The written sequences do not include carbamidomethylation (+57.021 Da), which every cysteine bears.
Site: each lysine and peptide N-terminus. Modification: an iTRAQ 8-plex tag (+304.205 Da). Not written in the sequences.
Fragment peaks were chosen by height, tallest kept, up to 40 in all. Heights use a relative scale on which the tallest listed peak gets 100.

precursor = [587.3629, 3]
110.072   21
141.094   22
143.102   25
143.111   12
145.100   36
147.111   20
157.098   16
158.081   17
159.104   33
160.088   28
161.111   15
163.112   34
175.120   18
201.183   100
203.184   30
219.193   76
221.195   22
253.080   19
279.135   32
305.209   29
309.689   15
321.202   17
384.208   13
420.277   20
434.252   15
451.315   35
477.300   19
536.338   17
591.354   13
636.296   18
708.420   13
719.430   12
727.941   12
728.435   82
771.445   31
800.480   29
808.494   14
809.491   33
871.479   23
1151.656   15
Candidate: SEKVEQK (confidence 75%); else SKERAEK (confidence 15%); else another sequence or form (confidence 10%)
Observed mass: 1759.067 Da
Identified fragments (top candidate): 451.315 -> y1, 477.300 -> b3^2, 708.420 -> y3, 591.354 -> b5^2

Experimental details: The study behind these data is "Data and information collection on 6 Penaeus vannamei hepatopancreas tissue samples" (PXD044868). The sample under study is from Penaeus vannamei. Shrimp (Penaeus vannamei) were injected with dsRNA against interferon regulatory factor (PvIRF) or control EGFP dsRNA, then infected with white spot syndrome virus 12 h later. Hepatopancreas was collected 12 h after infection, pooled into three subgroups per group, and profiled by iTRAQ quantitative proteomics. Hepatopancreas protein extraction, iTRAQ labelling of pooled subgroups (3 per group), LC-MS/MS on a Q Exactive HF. Digestion enzyme: trypsin. Acquired on Q Exactive HF.